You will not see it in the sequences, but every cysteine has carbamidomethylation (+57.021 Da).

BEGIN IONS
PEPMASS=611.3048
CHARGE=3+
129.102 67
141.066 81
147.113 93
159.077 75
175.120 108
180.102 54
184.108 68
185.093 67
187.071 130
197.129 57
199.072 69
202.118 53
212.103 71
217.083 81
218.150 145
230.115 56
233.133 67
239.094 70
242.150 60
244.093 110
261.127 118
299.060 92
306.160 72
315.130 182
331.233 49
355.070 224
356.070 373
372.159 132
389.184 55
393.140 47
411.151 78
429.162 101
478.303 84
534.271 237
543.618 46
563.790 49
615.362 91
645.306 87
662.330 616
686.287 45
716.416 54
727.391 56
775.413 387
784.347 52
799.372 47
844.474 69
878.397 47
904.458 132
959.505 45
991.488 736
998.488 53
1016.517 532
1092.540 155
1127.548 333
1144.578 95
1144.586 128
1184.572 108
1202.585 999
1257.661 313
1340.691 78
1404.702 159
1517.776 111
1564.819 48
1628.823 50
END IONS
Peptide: ADQLM(ox)LQGDQTHFIAK
Match confidence: 99%
Also possible: -
Elemental formula: C79H126N22O26S | Calculated mass: 1830.8934 Da | Error: -0.5 ppm | Intensity explained: 31% | Protein: Eukaryotic translation initiation factor 2D (LOC113502877, A0A7E5WI95) | Location: 560-575 | Order taken from the database: A1-D2, G8-D9
Fragment matches: {"y1-H2O": 129.102, "y1": 147.113, "a2": 159.077, "b2": 187.071, "y2": 218.150, "b3": 315.130, "y3": 331.233, "internal QLM(ox)": 389.184, "y4": 478.303, "y10-H2O++": 563.790, "y5": 615.362, "y6": 716.416, "b7-NH3": 799.372, "y7": 844.474, "y9": 1016.517, "y10-NH3": 1127.548, "y10": 1144.578, "y11": 1257.661, "y12-CH4SO": 1340.691, "y12": 1404.702, "y13": 1517.776, "y14-NH3": 1628.823}

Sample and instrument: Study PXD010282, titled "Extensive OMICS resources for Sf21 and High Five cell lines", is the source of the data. The study's record names Spodoptera frugiperda and Trichoplusia ni. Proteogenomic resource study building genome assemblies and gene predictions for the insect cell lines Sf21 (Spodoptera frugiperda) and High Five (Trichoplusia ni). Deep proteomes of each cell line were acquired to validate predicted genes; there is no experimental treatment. The sample: strain: High Five; material: cells; extract: tryptic peptides, high pH reversed-phase prefractionated; method: MaxQuant Andromeda peak list, HCD FTMS. Protease for the digest: trypsin. The peak lists were processed by MaxQuant, which moves fragments of known charge to their 1+ m/z.